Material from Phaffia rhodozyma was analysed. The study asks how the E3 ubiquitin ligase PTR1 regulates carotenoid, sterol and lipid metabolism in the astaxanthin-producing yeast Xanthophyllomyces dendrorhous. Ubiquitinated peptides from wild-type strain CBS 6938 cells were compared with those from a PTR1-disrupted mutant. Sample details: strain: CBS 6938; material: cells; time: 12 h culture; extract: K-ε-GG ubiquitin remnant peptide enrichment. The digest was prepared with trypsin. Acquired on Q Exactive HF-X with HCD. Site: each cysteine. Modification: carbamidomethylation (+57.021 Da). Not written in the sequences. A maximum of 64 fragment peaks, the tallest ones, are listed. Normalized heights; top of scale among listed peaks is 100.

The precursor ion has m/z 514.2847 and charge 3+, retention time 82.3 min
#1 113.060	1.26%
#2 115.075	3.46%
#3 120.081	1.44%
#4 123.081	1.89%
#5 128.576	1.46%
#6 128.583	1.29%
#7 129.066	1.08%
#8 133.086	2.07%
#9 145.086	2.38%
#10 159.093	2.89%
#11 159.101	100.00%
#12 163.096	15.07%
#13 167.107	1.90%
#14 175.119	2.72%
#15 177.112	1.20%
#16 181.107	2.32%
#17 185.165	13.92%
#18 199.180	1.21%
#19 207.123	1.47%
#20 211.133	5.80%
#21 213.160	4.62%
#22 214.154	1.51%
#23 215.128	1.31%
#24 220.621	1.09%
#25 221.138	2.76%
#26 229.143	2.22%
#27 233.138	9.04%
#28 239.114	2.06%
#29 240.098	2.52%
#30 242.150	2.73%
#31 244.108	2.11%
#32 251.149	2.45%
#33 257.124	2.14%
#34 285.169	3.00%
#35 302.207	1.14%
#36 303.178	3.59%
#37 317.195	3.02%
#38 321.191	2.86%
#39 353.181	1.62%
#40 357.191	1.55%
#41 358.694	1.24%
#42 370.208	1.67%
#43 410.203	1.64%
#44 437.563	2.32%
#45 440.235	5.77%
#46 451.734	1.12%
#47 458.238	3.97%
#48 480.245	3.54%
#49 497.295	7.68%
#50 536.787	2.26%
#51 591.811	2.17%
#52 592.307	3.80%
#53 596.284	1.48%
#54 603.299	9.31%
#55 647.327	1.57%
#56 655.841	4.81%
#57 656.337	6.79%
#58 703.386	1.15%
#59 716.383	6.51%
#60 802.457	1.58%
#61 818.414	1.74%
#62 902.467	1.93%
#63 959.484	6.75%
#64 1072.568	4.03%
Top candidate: VLQQLGWLYHQR, probability 0.99
Molecular formula: C72H109N21O17; Precursor error: +0.8 ppm
What each peak is: imm W (159.093); y1 (175.119); a2 (185.165); b2 (213.160); y3^2 (220.621); y2-H2O (285.169); y2 (303.178); LGW internal (357.191); y5^2 (358.694); LQQ internal (370.208); y3 (440.235); y6^2 (451.734); y7^2 (480.245); y8^2 (536.787); y9-NH3^2 (592.307); y4 (603.299); y10-NH3^2 (656.337); y5 (716.383); y6 (902.467); y7 (959.484); y8 (1072.568)